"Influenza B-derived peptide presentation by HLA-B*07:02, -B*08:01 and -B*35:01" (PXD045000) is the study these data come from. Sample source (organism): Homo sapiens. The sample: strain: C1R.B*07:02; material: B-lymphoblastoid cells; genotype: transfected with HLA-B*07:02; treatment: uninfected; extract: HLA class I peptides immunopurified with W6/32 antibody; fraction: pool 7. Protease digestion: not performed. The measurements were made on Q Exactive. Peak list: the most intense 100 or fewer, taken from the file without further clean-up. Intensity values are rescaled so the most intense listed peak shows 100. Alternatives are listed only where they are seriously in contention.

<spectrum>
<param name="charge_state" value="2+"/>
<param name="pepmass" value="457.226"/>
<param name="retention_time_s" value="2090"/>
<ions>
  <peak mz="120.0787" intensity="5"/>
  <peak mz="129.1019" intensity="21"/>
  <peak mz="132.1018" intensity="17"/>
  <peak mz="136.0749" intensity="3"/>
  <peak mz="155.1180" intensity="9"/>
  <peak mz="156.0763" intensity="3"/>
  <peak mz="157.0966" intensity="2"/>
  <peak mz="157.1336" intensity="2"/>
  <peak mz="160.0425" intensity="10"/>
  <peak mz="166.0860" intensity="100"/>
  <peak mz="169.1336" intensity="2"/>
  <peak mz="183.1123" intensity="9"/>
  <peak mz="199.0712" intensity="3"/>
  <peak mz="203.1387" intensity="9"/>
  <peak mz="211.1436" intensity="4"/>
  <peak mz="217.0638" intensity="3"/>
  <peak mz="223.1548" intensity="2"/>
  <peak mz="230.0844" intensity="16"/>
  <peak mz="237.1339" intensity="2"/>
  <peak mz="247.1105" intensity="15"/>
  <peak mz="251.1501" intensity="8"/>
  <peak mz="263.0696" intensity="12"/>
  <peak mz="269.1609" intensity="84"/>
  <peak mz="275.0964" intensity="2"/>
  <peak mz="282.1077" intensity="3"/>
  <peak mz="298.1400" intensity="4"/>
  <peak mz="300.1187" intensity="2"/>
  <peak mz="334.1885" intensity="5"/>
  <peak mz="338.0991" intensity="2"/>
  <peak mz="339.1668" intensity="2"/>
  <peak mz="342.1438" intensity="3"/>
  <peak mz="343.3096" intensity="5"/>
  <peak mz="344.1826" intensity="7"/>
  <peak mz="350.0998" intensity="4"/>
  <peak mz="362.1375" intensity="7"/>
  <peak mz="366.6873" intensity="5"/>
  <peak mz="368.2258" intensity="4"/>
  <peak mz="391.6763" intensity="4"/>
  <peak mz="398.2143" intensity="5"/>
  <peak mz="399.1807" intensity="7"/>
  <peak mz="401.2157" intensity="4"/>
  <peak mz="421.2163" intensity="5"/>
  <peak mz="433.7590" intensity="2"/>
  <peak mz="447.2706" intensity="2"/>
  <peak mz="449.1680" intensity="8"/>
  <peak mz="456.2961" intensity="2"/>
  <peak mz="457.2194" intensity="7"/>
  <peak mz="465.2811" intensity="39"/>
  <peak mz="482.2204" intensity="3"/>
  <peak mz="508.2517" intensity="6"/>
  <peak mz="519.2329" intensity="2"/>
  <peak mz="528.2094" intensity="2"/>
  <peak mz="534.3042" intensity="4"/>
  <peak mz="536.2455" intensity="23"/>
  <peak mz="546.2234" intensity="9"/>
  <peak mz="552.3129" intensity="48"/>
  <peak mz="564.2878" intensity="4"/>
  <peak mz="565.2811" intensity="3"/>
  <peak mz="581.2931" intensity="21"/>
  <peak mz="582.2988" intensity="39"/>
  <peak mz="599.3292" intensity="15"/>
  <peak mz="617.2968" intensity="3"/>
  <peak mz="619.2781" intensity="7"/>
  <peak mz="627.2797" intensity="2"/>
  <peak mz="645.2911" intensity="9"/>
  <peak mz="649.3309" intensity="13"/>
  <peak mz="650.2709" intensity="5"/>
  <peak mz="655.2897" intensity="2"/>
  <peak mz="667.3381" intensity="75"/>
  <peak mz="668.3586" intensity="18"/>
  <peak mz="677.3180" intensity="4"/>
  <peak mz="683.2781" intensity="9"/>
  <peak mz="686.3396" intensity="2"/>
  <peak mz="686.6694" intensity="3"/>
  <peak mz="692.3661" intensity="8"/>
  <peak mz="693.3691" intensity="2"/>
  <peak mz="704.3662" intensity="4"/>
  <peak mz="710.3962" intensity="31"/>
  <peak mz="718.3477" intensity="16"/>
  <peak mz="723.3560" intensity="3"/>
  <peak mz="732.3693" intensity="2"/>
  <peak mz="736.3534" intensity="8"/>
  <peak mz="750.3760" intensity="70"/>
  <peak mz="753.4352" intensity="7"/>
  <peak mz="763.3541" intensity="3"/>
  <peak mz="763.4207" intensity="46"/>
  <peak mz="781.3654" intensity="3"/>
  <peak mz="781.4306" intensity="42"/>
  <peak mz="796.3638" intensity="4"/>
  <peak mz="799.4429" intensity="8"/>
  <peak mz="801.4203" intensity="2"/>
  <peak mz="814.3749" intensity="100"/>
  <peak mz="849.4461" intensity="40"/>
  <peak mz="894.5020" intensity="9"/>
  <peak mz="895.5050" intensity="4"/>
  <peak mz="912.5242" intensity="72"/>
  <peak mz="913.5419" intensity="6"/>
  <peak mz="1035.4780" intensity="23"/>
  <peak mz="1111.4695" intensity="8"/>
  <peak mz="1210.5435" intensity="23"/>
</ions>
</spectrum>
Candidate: VM(+15.99)DSPVHL, 0.99
Mods: oxidation on M2
Formula: C39H64N10O13S
Calculated monoisotopic mass: 912.4375 Da
Share of listed intensity explained: 44%
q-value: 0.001
Protein match: Ankyrin repeat domain-containing protein 12 (ANKRD12, Q6UB98)
Position in protein: 1398-1405
Taxon: Homo sapiens
Observed mass: 912.437 Da
Peak annotations: y1 132.1018, b2-64 183.1123, b2 247.1105, y2-18 251.1501, y2 269.1609, int(DSP-18) 282.1077, b3-64 298.1400, int(DSP) 300.1187, int(PVH) 334.1885, int(M(+15.99)DS) 350.0998, b3 362.1375, y3 368.2258, b7^2+ 391.6763, int(SPVH) 421.2163, y4-18 447.2706, b4 449.1680, y4 465.2811, b5-64 482.2204, b5-18 528.2094, y5-18 534.3042, b5 546.2234, y5 552.3129, b6-64 581.2931, a6 617.2968, b6-18 627.2797, b6 645.2911, y6-18 649.3309, y6 667.3381, b7-64 718.3477, y7-64 750.3760, y7-18 796.3638, y7 814.3749
Looks chimeric with: RPSGPSKAL/2 at m/z 456.77, with y2 203.1387, b4 398.2143, b6 582.2988, b7 710.3962, b8 781.4306